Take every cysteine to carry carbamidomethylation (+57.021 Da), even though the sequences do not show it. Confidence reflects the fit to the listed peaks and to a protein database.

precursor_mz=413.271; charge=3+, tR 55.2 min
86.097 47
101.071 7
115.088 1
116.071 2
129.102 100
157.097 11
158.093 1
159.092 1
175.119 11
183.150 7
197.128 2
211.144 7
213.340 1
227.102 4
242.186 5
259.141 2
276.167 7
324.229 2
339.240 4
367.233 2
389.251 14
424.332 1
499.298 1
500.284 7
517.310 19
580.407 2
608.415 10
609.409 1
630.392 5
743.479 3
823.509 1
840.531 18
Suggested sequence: GVLKPLIQLTR
Estimated confidence: 0.80
Alternative assignments: GVLKPLLQLTR - 0.15
The sequence fits with Ile and with Leu.
Peaks accounted for, taking the likeliest candidate: 86.097 imm(L/I) | 101.071 imm(Q) | 129.102 a2 | 157.097 b2 | 158.093 y1-NH3 | 175.119 y1 | 183.150 internal-PL-CO | 211.144 internal-PL | 242.186 a3 | 259.141 y2-NH3 | 276.167 y2 | 324.229 internal-PLI | 339.240 internal-LKP | 389.251 y3 | 499.298 y4-H2O | 500.284 y4-NH3 | 517.310 y4 | 608.415 b6 | 630.392 y5 | 743.479 y6 | 823.509 y7-NH3 | 840.531 y7

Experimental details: The sample is from Microbacterium sp. Recorded for this sample: strain: HG3. Proteolytic enzyme: trypsin. Source instrument: Q Exactive HF.